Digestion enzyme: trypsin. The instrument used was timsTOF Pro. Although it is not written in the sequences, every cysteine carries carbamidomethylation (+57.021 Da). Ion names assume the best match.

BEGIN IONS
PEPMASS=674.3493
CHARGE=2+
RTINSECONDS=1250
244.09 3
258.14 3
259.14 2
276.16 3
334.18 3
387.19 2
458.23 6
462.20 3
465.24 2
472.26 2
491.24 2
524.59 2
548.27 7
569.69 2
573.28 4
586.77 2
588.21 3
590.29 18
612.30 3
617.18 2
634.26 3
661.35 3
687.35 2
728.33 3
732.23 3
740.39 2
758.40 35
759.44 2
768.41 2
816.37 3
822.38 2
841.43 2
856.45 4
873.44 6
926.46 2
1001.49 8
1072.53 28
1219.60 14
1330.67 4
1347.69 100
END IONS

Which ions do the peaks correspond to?
1347.69 parent, 758.40 y7, 1072.53 b10, 590.29 b5, 1219.60 y11, 1001.49 y9, 548.27 y5, 458.23 b4-NH3, 873.44 y8, 612.30 internal-PLGSQE, 258.14 y2-H2O, 276.16 y2, 661.35 y6, 740.39 y7-H2O, 491.24 y4, 387.19 y3-NH3, 259.14 b2-NH3, 687.35 b6, 926.46 b9-H2O

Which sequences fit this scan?
KFAQDPLGSQEK
Confidence: 0.99

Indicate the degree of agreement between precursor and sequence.
From the calculated m/z, 674.3488, an error of +0.8 ppm follows.

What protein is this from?
Zona pellucida sperm-binding protein 3 (LOC109052488, A0A9Q9YZS2, Cyprinus carpio), residues 69 to 80 (other genes whose proteins hold it: 1).

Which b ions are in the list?
b5, b6 and b10.

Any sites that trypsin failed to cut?
1; cleavage was missed after K1.